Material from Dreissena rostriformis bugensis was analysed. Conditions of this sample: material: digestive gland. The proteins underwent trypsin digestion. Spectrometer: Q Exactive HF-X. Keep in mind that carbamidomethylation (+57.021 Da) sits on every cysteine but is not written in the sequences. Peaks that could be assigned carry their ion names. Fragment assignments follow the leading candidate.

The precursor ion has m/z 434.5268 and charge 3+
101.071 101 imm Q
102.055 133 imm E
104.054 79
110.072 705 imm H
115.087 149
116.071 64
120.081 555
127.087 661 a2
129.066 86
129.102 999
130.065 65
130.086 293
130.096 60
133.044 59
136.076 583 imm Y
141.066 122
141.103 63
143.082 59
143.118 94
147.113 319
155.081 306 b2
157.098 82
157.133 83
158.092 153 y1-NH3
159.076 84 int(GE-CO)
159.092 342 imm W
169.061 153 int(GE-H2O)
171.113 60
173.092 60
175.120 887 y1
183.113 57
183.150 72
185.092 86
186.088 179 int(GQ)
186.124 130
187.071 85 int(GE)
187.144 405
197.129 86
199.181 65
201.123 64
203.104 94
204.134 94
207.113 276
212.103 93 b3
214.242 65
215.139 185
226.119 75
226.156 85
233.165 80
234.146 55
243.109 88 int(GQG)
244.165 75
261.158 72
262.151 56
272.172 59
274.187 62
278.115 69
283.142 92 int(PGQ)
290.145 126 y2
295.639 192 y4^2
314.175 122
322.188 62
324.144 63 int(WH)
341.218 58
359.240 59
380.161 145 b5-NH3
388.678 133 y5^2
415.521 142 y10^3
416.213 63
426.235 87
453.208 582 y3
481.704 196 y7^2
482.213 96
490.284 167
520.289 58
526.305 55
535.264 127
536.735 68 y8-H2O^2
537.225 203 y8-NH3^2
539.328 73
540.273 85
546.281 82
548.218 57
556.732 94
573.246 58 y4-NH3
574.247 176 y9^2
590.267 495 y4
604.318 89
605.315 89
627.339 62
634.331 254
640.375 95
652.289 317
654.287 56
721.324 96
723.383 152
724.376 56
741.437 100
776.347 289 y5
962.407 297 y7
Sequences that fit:
#1 GPGQGEWHYDR | 99%
Chemical formula: C57H76N18O18; Calculated mass: 1300.5585 Da; Error: +0.1 ppm; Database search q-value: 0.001; Protein: Ferritin (DPMN_109292, A0A9D4KAD2); Termini: one end was not made by the enzyme; Residues the ladder does not order: G5-E6